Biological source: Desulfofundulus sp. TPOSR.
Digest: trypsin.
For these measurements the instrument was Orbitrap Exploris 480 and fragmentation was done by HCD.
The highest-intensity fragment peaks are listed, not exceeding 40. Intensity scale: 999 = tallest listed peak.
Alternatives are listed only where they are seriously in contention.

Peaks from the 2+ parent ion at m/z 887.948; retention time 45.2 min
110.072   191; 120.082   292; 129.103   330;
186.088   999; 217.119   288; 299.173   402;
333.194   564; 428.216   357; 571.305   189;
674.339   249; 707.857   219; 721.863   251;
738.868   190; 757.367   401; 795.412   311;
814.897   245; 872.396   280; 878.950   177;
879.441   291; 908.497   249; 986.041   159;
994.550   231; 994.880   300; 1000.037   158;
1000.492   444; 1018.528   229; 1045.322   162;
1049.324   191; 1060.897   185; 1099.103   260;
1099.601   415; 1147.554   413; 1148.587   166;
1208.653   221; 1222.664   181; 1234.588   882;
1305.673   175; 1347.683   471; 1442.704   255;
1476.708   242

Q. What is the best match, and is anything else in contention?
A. GQLELSFKDGETHWK [99%]

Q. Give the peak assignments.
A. [(110.072, "immonium H"), (120.082, "immonium F"), (129.103, "y1-18"), (186.088, "b2"), (299.173, "b3"), (333.194, "y2"), (428.216, "b4"), (571.305, "y4"), (674.339, "y11(2+)"), (721.863, "b13(2+)"), (738.868, "y12(2+)"), (757.367, "y6"), (795.412, "y13(2+)"), (814.897, "b14(2+)"), (872.396, "y7"), (878.950, "p-18(2+)"), (879.441, "p-17(2+)"), (1000.492, "y8"), (1018.528, "b9"), (1147.554, "y9"), (1234.588, "y10"), (1347.683, "y11"), (1442.704, "b13"), (1476.708, "y12")]

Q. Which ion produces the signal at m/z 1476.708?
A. At m/z 1476.708 the ion is y12, which denotes the last 12 residues (ELSFKDGETHWK), charge 1+.

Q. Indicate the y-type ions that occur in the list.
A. y2, y4, y6, y7, y8, y9, y10, y11, y12 and y13.